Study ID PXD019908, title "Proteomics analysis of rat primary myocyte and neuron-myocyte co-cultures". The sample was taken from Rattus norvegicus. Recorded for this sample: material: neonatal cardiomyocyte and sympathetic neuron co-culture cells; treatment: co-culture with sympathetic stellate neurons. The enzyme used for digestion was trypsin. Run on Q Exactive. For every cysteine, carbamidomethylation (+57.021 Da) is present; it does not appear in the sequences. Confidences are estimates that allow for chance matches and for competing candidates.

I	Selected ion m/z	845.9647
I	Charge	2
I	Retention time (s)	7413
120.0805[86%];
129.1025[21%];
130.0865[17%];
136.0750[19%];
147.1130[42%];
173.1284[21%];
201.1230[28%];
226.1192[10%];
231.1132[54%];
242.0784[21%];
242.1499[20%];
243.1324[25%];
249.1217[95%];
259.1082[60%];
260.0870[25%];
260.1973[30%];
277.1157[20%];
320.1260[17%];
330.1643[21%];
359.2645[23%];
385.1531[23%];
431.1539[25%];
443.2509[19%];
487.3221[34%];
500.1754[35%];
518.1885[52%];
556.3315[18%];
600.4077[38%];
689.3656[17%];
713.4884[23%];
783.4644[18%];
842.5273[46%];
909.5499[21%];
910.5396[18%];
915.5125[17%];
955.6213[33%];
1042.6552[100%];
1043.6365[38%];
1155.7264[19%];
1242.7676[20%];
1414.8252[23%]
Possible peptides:
1) EFGDSLSLEILQVIK - confident
Modified residues: none | Calculated mass: 1689.9189 Da | Matched intensity: 78% | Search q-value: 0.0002 | Protein: Signal recognition particle subunit SRP68 (Srp68, A0A8I6G2B2) | Residues: 120-134 | Measured neutral mass: 1689.915 Da | Residues the ladder does not order: E1-F2, G3-D4
Fragment assignments:
mz,ion
120.0805,immonium F
129.1025,y1-H2O+
130.0865,y1-NH3+
147.1130,y1+
173.1284,SL-CO internal
201.1230,SL internal
242.0784,GDS-H2O internal
242.1499,LQ internal
243.1324,LE internal
249.1217,a2+
259.1082,b2-H2O+
260.0870,GDS internal
260.1973,y2+
277.1157,b2+
320.1260,FGD internal
330.1643,SLE internal
359.2645,y3+
431.1539,b4-H2O+
443.2509,LSLE internal
487.3221,y4+
518.1885,b5-H2O+
600.4077,y5+
713.4884,y6+
842.5273,y7+
955.6213,y8+
1042.6552,y9+
1155.7264,y10+
1242.7676,y11+
1414.8252,y13+